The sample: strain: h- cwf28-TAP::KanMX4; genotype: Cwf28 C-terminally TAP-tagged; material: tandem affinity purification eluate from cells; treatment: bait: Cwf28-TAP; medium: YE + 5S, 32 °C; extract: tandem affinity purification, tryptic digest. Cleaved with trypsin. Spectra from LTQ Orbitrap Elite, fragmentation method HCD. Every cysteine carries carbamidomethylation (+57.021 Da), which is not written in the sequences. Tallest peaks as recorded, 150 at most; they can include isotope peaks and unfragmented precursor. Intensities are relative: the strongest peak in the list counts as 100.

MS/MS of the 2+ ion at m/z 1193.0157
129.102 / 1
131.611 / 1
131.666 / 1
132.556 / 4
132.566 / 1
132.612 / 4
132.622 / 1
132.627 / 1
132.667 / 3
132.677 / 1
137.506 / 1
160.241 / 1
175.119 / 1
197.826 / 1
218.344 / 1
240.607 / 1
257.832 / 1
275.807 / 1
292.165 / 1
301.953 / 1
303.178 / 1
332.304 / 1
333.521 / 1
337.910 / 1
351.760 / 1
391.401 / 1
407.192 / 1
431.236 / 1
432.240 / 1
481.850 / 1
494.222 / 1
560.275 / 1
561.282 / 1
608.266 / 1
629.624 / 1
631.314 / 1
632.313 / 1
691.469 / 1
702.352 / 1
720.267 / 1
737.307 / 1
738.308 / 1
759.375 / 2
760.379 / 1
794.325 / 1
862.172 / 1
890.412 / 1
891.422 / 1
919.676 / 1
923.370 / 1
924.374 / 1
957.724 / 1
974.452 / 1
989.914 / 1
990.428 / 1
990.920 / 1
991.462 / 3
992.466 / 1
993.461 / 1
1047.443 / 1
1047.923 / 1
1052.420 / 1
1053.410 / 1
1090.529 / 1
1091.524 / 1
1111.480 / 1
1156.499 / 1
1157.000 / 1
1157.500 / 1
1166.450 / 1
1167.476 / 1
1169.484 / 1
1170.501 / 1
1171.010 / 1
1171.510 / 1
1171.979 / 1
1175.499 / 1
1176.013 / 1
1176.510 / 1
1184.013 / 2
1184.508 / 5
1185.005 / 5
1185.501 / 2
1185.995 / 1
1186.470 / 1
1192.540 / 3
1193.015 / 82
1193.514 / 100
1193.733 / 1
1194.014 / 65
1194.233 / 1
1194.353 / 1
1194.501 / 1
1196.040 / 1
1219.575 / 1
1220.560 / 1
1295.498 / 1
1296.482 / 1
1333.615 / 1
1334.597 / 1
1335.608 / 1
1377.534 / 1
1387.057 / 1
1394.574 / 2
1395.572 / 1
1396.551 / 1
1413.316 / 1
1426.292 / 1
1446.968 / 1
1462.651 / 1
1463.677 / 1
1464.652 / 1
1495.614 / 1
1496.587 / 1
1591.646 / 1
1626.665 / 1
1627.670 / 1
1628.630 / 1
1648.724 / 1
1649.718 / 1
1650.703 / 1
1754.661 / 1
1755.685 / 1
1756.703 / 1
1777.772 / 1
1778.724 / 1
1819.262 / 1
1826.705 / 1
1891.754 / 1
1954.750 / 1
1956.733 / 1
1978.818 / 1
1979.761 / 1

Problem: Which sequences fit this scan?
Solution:
- YKDSNEGEQ[Deamidated]NEVTMGAAEQQR, 95%

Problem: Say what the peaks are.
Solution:
| m/z | ion |
|---|---|
| 1193.514 | precursor(2+)+i |
| 1193.015 | precursor(2+) |
| 1194.014 | precursor(2+)+2i |
| 1185.005 | precursor-17(2+)+i |
| 1184.508 | precursor-17(2+) |
| 991.462 | y9 |
| 1185.501 | precursor-17(2+)+2i |
| 759.375 | y7 |
| 1184.013 | precursor-18(2+) |
| 1394.574 | b12 |
| 737.307 | b6 |
| 1090.529 | y10 |
| 631.314 | y5 |
| 890.412 | y8 |
| 1648.724 | y15 |
| 992.466 | y9+i |
| 1395.572 | b12+i |
| 1626.665 | b14 |
| 1649.718 | y15+i |
| 431.236 | y3 |
| 1052.420 | b9 |
| 1333.615 | y12 |
| 175.119 | y1 |
| 923.370 | b8 |
| 1462.651 | y13 |
| 1627.670 | b14+i |
| 407.192 | b3 |
| 292.165 | b2 |
| 1295.498 | b11 |
| 560.275 | y4 |
| 1495.614 | b13 |
| 760.379 | y7+i |
| 1166.450 | b10 |
| 608.266 | b5 |
| 1777.772 | y16 |
| 1978.818 | y18 |
| 1219.575 | y11 |
| 891.422 | y8+i |
| 1185.995 | precursor-17(2+)+3i |
| 303.178 | y2 |
| 702.352 | y6 |
| 738.308 | b6+i |
| 989.914 | y18(2+) |
| 1377.534 | b12-17 |
| 1091.524 | y10+i |
| 993.461 | y9+2i |
| 1047.443 | y19(2+) |
| 632.313 | y5+i |
| 924.374 | b8+i |
| 794.325 | b7 |
| 432.240 | y3+i |
| 561.282 | y4+i |
| 1111.480 | y20(2+) |
| 494.222 | b4 |

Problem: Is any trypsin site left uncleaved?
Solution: 1; cleavage was missed after K2.

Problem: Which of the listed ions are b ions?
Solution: b2, b3, b4, b5, b6, b7, b8, b9, b10, b11, b12, b13 and b14.

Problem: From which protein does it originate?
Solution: Pre-mRNA-splicing factor ATP-dependent RNA helicase-like protein cdc28 (cdc28, Q10752), residues 328 to 348.